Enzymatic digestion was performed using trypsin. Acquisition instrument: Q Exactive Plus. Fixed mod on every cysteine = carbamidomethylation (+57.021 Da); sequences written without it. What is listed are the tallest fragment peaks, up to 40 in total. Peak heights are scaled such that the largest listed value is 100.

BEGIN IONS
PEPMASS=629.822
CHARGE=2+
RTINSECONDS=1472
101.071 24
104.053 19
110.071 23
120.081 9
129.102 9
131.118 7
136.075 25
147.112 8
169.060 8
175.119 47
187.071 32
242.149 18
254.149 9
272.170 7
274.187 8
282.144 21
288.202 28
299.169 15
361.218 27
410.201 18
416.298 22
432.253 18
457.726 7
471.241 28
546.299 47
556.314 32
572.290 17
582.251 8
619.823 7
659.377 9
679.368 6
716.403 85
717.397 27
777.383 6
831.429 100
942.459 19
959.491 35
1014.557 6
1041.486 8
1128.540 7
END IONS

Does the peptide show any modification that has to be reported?
Nope.

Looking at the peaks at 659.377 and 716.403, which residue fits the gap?
It works out to 57.026, which fits glycine (G) (residue mass 57.021).

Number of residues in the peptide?
The peptide has 12 residues.

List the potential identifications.
  EGLQDGLNASVR [confident]

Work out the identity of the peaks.
101.071 → Imm-Q
169.060 → b2-H2O+
175.119 → y1+
187.071 → b2+
242.149 → internal LQ
274.187 → y2+
282.144 → b3-H2O+
299.169 → internal GLQ
361.218 → y3+
410.201 → b4-H2O+
432.253 → y4+
471.241 → y9-H2O++
546.299 → y5+
582.251 → b6-H2O+
659.377 → y6+
716.403 → y7+
831.429 → y8+
942.459 → y9-NH3+
959.491 → y9+

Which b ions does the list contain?
b2.